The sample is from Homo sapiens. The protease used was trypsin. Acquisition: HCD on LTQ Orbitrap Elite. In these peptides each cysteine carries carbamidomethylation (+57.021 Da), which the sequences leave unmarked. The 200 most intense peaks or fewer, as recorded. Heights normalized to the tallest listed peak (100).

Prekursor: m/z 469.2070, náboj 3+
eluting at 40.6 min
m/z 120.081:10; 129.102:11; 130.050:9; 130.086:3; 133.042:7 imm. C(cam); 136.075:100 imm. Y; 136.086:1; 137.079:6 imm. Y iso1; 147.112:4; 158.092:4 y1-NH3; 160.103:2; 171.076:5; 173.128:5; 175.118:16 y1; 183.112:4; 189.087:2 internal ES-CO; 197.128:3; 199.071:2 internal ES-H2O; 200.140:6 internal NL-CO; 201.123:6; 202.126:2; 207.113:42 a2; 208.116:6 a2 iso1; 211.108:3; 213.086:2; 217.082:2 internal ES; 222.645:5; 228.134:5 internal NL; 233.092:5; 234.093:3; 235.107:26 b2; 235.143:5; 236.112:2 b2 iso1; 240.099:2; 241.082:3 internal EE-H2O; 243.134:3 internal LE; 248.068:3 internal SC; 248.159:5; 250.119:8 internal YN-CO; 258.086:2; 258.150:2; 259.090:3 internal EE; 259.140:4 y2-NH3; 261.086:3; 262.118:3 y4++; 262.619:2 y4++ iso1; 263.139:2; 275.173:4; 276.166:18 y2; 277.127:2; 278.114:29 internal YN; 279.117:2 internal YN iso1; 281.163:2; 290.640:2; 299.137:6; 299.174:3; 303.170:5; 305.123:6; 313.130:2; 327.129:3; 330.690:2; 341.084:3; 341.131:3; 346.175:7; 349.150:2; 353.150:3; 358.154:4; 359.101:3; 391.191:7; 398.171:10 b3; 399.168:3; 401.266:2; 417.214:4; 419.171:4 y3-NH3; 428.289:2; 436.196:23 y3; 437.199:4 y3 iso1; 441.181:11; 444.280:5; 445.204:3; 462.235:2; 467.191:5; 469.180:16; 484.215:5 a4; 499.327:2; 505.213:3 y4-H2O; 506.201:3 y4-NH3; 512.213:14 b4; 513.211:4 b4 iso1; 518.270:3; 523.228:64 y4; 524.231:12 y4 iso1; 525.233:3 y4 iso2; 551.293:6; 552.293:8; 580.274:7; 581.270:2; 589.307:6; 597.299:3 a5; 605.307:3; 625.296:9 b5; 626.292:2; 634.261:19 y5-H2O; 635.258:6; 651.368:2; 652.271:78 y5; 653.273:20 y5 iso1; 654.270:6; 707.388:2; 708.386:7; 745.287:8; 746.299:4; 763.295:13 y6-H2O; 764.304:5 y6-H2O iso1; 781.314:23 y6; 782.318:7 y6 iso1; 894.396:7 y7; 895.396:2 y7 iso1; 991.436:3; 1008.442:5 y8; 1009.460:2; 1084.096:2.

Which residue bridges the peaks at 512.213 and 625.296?
For a gap of 113.083, the match is leucine or isoleucine (L/I), with residue mass 113.084.

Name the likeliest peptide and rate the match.
AYYNLEESCTR
Reliability: 99%